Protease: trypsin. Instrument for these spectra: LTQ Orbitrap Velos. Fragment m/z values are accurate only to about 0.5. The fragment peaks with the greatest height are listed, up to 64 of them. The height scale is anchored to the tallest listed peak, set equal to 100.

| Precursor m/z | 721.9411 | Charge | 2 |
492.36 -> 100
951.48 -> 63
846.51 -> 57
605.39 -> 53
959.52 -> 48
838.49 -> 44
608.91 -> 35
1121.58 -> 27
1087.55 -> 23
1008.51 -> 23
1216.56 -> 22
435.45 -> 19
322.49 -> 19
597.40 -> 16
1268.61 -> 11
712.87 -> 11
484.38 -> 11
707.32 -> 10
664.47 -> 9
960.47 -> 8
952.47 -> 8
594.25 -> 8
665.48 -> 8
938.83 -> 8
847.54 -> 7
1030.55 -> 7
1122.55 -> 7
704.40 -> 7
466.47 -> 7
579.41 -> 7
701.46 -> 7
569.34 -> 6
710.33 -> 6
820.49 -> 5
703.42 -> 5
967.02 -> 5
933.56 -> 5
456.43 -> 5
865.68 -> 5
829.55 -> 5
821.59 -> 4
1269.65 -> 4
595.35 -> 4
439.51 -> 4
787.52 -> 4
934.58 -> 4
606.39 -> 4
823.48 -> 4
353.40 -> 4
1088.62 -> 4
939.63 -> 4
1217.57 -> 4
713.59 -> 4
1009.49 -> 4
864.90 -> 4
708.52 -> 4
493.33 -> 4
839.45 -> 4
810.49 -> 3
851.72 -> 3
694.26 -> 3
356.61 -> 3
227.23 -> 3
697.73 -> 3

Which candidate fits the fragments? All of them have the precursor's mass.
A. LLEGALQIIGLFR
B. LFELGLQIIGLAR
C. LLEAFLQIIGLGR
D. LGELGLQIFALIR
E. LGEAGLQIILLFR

The answer is LLEGALQIIGLFR, option A. The matched b and y ions number 20 for A, 2 for B, 8 for C, 3 for D and 6 for E.

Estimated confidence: secure, 99%
Matched peaks:
492.36,y4
951.48,b9
846.51,y7
605.39,y5
959.52,y8
838.49,b8
608.91,y11^2
1121.58,b11
1087.55,y10
1008.51,b10
1216.56,y11
435.45,y3
597.40,b6
1268.61,b12
712.87,p-H2O^2
484.38,b5
707.32,b7-H2O
960.47,y8 isotope
952.47,b9 isotope
847.54,y7 isotope
1030.55,y9
1122.55,b11 isotope
579.41,b6-H2O
701.46,y6-NH3
569.34,a6
820.49,b8-H2O
933.56,b9-H2O
829.55,y7-NH3
1269.65,b12 isotope
606.39,y5 isotope
1088.62,y10 isotope
1217.57,y11 isotope
1009.49,b10 isotope
493.33,y4 isotope
839.45,b8 isotope
810.49,a8
227.23,b2